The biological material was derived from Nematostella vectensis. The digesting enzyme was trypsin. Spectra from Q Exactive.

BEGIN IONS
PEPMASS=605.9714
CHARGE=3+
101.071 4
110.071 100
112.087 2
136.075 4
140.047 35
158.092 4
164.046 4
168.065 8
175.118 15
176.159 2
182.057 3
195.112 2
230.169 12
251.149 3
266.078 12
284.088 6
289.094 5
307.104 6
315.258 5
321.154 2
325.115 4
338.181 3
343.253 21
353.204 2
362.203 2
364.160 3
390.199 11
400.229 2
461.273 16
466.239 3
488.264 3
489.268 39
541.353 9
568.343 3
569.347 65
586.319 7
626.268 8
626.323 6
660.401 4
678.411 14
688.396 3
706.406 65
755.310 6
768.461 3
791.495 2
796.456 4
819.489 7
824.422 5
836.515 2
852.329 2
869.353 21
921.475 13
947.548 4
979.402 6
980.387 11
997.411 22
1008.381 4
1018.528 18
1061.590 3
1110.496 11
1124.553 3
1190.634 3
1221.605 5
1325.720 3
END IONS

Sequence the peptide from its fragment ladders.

Charge 3+ and m/z 605.9714 put the neutral mass of the precursor at 1814.892 Da.

For the y series, read from the C-terminus and start from water plus a proton (19.018):
y1 175.118: +156.100 = R
y2 338.181: +163.063 = Y
y3 466.239: +128.058 = Q
y4 626.268: +160.029 = C(+57.02)
y5 755.310: +129.042 = E
y6 869.353: +114.043 = N
y7 997.411: +128.058 = Q
y8 1110.496: +113.085 = L/I
Remaining mass between the last y ion and MH+: 705.40 = a gap (residues unknown)

b series, N-terminal residue first, counted from a proton (1.007):
b1 343.253: +342.246 = L/I with the terminal +229.16
b3 569.347: +226.094 = a mass that would fit E + P
b4 706.406: +137.059 = H
b5 819.489: +113.083 = L/I
b6 947.548: +128.059 = Q
b7 1061.590: +114.042 = N
b8 1190.634: +129.044 = E

Together the steps give [TMT6plex]-L[gap 226.094]HLQNEC[Carbamidomethyl]QYR, with each open stretch written as its mass. Any L could be I.

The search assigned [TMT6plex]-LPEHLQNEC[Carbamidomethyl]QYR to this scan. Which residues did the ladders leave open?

226.094 Da is PE, whose residues add up to 226.095.
The peptide's calculated mass is 1814.894 Da.

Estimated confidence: 0.99
Explained peaks:
y1 175.118
y2 338.181
y3 466.239
y4 626.268
y5 755.310
y6 869.353
y7 997.411
y8 1110.496
b1 343.253
b3 569.347
b4 706.406
b5 819.489
b6 947.548
b7 1061.590
b8 1190.634
y1-NH3 158.092
y2-NH3 321.154
y6-NH3 852.329
y7-H2O 979.402
y7-NH3 980.387
b4-H2O 688.396
a1 315.258
a3 541.353
a4 678.411
a5 791.495
internal-HL 251.149
internal-C[Carbamidomethyl]Q 289.094
internal-PEH 364.160
Q immonium 101.071
H immonium 110.071
R-NH3 immonium 112.087
Y immonium 136.075
tag ion 230.169